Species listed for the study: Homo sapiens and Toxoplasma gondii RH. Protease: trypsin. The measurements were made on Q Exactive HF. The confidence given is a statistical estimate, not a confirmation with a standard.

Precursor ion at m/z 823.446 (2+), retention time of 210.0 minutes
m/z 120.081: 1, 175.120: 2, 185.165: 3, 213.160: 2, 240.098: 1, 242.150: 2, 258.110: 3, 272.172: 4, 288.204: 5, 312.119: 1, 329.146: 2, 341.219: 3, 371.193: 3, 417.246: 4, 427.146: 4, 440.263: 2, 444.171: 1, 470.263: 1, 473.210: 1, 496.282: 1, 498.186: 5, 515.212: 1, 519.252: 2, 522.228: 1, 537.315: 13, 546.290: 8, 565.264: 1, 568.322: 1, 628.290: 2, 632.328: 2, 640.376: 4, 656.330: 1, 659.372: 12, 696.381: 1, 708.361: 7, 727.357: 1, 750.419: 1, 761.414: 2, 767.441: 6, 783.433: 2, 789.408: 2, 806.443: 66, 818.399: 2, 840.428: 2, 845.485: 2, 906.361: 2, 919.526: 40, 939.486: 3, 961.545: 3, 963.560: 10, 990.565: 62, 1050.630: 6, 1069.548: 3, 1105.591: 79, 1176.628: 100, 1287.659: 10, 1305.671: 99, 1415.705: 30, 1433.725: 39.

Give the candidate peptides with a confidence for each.
1) VLQEADAIFIEEIR	almost certain, 99%

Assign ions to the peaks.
{"y10": 1176.628, "y11": 1305.671, "y9": 1105.591, "y6": 806.443, "y8": 990.565, "y7": 919.526, "y12": 1433.725, "y5": 659.372, "y11-H2O": 1287.659, "y4": 546.290, "y12-H2O 2+": 708.361, "y2": 288.204, "y3": 417.246, "a2": 185.165, "b3": 341.219, "int. QE": 258.110, "int. LQE": 371.193, "y1": 175.120, "int. LQ": 242.150, "int. QEA": 329.146, "b2": 213.160, "int. QE-H2O": 240.098, "b6": 656.330, "b4": 470.263, "b7": 727.357, "F immonium": 120.081, "int. QEAD": 444.171}
Apparently also in the isolation window: KPAAGLSAAPVPTAPAAGAPLM(ox)DFGNDFVPPAPR [z=4] - y2 272.172, y4 440.263, y5 537.315, b9 767.441, b11 963.560, y10 1069.548